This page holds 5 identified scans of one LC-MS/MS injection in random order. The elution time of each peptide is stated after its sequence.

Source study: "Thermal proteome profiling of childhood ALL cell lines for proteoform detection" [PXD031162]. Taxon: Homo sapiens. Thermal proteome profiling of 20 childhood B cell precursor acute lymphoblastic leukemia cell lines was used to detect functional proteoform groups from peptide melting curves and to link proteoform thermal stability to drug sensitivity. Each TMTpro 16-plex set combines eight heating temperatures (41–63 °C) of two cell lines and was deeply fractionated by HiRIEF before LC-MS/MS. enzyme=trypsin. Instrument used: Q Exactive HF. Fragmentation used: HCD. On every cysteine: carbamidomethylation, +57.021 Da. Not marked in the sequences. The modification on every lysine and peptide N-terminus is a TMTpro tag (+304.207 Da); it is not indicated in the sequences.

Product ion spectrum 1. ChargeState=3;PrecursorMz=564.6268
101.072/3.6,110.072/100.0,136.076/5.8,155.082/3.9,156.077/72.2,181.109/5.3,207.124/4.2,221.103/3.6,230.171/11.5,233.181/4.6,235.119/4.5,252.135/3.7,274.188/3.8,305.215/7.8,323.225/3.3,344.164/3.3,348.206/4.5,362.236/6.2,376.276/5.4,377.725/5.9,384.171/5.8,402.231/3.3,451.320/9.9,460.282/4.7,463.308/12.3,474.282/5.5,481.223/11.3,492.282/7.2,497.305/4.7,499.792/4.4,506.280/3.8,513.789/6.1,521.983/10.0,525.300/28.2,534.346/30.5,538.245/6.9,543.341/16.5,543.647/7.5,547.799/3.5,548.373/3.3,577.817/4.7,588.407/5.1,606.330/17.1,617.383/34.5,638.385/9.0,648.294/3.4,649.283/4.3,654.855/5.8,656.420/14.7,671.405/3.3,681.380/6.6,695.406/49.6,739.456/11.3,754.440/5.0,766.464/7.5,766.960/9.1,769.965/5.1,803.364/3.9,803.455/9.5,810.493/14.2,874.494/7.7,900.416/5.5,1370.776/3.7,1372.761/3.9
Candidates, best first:
1) GYLGPPHQGPPMH (0.99)
Fragment matches: 156.077 [y1] | 384.171 [y3] | 481.223 [y4] | 538.245 [y5] | 803.364 [y7] | 900.416 [y8] | 362.236 [b1] | 525.300 [b2] | 638.385 [b3] | 695.406 [b4] | 513.789 [b7^2] | 577.817 [b8^2] | 606.330 [b9^2] | 654.855 [b10^2] | 649.283 [y6-NH3] | 497.305 [a2] | 155.082 [internal GP] | 207.124 [internal PH-CO] | 235.119 [internal PH] | 252.135 [internal GPP] | 101.072 [imm. Q] | 110.072 [imm. H] | 136.076 [imm. Y] | 305.215 [tag ion]
RT (min): 33.5

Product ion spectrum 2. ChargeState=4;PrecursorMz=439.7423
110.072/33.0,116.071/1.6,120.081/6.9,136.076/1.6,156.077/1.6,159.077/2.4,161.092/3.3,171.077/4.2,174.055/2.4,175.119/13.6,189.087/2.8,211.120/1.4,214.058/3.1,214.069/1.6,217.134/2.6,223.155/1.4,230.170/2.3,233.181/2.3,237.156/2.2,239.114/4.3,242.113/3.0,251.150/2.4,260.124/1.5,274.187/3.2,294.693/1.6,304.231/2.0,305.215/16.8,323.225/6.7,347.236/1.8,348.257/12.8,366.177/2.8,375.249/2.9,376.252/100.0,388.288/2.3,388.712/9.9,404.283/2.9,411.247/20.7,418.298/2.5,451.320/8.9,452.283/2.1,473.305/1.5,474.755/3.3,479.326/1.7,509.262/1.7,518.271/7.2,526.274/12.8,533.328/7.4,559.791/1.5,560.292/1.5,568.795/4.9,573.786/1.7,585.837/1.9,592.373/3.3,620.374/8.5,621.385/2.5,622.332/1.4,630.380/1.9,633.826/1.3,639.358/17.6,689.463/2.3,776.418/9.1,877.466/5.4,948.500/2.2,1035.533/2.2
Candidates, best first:
1) APFTSATHLDHVR (0.99)
Fragment matches: 175.119 [y1] | 274.187 [y2] | 411.247 [y3] | 526.274 [y4] | 639.358 [y5] | 776.418 [y6] | 388.712 [y6^2] | 877.466 [y7] | 948.500 [y8] | 474.755 [y8^2] | 1035.533 [y9] | 518.271 [y9^2] | 568.795 [y10^2] | 376.252 [b1] | 473.305 [b2] | 620.374 [b3] | 622.332 [y5-NH3] | 509.262 [y9-H2O^2] | 559.791 [y10-H2O^2] | 348.257 [a1] | 592.373 [a3] | 159.077 [internal SA] | 161.092 [internal TS-CO] | 171.077 [internal TS-H2O] | 189.087 [internal TS] | 211.120 [internal TH-CO] | 223.155 [internal HL-CO] | 239.114 [internal TH] | 242.113 [internal TSA-H2O] | 251.150 [internal HL] | 260.124 [internal TSA] | 366.177 [internal HLD] | 110.072 [imm. H] | 120.081 [imm. F] | 305.215 [tag ion] | 560.292 [y10-H2O^2 13C]
RT (min): 33.3

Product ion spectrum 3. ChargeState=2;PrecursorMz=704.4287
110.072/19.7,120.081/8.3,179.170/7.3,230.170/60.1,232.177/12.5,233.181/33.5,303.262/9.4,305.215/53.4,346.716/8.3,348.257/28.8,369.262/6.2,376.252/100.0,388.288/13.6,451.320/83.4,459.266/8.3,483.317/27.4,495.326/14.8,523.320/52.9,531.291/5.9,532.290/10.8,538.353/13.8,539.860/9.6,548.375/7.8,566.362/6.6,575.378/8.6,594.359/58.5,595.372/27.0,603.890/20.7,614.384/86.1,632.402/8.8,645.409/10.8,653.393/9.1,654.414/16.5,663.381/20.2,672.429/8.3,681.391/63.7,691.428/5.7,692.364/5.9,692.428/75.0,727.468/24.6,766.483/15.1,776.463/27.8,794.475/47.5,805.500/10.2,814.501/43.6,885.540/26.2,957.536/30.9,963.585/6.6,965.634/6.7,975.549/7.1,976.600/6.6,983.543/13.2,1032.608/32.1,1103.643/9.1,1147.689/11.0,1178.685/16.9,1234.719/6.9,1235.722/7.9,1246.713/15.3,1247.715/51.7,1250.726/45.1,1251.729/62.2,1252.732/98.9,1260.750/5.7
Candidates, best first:
1) AFASIYK (0.99)
Fragment matches: 451.320 [y1] | 614.384 [y2] | 727.468 [y3] | 814.501 [y4] | 885.540 [y5] | 1032.608 [y6] | 376.252 [b1] | 523.320 [b2] | 594.359 [b3] | 681.391 [b4] | 794.475 [b5] | 957.536 [b6] | 663.381 [b4-H2O] | 776.463 [b5-H2O] | 348.257 [a1] | 495.326 [a2] | 566.362 [a3] | 653.393 [a4] | 766.483 [a5] | 120.081 [imm. F] | 305.215 [tag ion]
RT (min): 50.8

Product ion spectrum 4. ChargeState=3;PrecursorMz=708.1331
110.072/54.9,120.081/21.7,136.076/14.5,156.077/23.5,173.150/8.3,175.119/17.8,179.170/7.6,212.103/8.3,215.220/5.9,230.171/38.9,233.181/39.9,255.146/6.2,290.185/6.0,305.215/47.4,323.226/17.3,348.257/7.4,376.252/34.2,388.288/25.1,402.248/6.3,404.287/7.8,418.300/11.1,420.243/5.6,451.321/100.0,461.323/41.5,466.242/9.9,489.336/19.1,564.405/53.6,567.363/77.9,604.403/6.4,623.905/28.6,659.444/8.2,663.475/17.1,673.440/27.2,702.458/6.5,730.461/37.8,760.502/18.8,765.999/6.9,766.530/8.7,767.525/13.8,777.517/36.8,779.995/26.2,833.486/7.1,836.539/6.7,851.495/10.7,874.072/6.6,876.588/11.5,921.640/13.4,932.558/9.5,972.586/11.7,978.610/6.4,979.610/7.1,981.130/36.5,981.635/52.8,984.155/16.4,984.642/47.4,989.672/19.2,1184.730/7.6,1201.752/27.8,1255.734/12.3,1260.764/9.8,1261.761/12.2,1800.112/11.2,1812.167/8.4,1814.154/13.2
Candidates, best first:
1) ALKPDLVNVIK (0.99)
Fragment matches: 451.321 [y1] | 564.405 [y2] | 663.475 [y3] | 777.517 [y4] | 876.588 [y5] | 989.672 [y6] | 1201.752 [y8] | 874.072 [y10^2] | 376.252 [b1] | 489.336 [b2] | 921.640 [b3] | 461.323 [b3^2] | 567.363 [b5^2] | 623.905 [b6^2] | 673.440 [b7^2] | 730.461 [b8^2] | 779.995 [b9^2] | 836.539 [b10^2] | 1184.730 [y8-NH3] | 348.257 [a1] | 702.458 [parent-NH3^3] | 305.215 [tag ion]
RT (min): 56.6

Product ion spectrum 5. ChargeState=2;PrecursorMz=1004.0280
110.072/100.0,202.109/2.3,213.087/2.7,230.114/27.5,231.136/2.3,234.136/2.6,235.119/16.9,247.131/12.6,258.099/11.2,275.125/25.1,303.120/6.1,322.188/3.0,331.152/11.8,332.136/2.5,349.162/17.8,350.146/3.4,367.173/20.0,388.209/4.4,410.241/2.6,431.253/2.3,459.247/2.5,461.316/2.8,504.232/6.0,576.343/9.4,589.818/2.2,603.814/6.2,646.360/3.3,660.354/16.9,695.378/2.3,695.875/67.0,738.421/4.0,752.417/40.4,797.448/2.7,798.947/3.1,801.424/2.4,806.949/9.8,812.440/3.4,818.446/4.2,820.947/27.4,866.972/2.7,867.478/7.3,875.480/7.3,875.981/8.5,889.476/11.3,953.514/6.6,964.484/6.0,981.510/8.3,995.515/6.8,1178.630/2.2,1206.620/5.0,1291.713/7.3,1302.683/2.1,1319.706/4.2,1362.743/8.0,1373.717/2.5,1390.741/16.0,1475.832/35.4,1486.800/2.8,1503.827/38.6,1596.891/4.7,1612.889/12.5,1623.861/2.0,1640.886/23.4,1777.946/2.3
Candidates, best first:
1) RDQNYPGAIAIHHPN (0.99)
Fragment matches: 230.114 [y2] | 367.173 [y3] | 504.232 [y4] | 461.316 [b1] | 576.343 [b2] | 818.446 [b4] | 981.510 [b5] | 1206.620 [b8] | 603.814 [b8^2] | 1319.706 [b9] | 660.354 [b9^2] | 1390.741 [b10] | 695.875 [b10^2] | 1503.827 [b11] | 752.417 [b11^2] | 1640.886 [b12] | 820.947 [b12^2] | 1777.946 [b13] | 889.476 [b13^2] | 213.087 [y2-NH3] | 349.162 [y3-H2O] | 350.146 [y3-NH3] | 964.484 [b5-NH3] | 1302.683 [b9-NH3] | 1373.717 [b10-NH3] | 1486.800 [b11-NH3] | 1623.861 [b12-NH3] | 812.440 [b12-NH3^2] | 953.514 [a5] | 1178.630 [a8] | 1291.713 [a9] | 1362.743 [a10] | 1475.832 [a11] | 1612.889 [a12] | 995.515 [parent-NH3^2] | 235.119 [internal HP] | 247.131 [internal HH-CO] | 275.125 [internal HH] | 322.188 [internal AIH] | 388.209 [internal IHH] | 410.241 [internal PGAIA] | 459.247 [internal AIHH] | 110.072 [imm. H]
RT (min): 26.4